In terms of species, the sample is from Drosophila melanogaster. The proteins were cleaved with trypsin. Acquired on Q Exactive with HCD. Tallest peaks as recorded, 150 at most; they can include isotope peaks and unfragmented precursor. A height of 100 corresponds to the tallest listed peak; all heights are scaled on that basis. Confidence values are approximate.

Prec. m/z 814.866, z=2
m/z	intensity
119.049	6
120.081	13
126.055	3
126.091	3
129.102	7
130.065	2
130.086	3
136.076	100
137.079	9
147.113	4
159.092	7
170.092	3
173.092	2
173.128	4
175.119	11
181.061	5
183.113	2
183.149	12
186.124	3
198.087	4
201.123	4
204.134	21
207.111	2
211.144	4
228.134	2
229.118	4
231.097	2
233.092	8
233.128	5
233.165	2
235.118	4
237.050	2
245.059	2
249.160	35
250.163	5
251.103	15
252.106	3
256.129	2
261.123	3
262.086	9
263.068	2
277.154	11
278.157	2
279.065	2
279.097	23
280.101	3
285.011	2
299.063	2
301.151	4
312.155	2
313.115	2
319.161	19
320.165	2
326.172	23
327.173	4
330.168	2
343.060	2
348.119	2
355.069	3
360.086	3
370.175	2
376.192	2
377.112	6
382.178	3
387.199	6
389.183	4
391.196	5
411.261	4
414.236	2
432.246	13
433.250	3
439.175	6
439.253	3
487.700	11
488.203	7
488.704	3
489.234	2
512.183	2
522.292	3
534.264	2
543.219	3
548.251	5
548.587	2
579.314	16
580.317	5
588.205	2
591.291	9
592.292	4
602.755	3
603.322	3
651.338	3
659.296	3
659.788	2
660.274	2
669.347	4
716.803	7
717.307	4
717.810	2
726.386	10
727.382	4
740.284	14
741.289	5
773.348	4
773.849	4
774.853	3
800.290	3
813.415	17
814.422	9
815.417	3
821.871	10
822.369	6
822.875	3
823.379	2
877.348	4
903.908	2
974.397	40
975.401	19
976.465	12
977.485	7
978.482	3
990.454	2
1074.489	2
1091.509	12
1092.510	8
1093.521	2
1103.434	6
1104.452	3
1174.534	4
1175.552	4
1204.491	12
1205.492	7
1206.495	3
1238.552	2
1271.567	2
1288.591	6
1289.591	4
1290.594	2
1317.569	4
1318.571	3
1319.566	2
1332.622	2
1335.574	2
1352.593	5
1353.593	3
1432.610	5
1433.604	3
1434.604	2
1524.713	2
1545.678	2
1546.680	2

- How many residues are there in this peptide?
  Length: 13 residues.

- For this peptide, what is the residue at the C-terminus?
  Lysine (K)

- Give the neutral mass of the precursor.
  The neutral mass is 1627.717 Da, from (m/z − 1.00728) × 2.

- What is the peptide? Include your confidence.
  1. YLNM(ox)DYSFFLDGK (confident)

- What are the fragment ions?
  147.113 → y1 +K
204.134 → y2 +G
319.161 → y3 +D
432.246 → y4 +L
579.314 → y5 +F
726.386 → y6 +F
976.465 → y8 +YS
1091.509 → y9 +D
1238.552 → y10 +M(ox)
1352.593 → y11 +N
277.154 → b2 +YL
391.196 → b3 +N
129.102 → y1-H2O
130.086 → y1-NH3
186.124 → y2-H2O
301.151 → y3-H2O
414.236 → y4-H2O
1074.489 → y9-NH3
1288.591 → y11-CH4SO
1335.574 → y11-NH3
249.160 → a2
377.112 → int NM(ox)D
382.178 → int SFF
120.081 → Imm-F
136.076 → Imm-Y
137.079 → Imm-Y M+1
250.163 → a2 M+1
278.157 → b2 M+1
320.165 → y3 M+1
433.250 → y4 M+1
580.317 → y5 M+1
1092.510 → y9 M+1
1093.521 → y9 M+2
1289.591 → y11-CH4SO M+1
1290.594 → y11-CH4SO M+2
1353.593 → y11 M+1

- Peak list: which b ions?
  b2 and b3.

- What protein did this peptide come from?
  Larval serum protein 1 alpha chain (Lsp1alpha, P11995), residues 329 to 341.

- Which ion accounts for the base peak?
  The ion Imm-Y accounts for m/z 136.076: the immonium ion of tyrosine.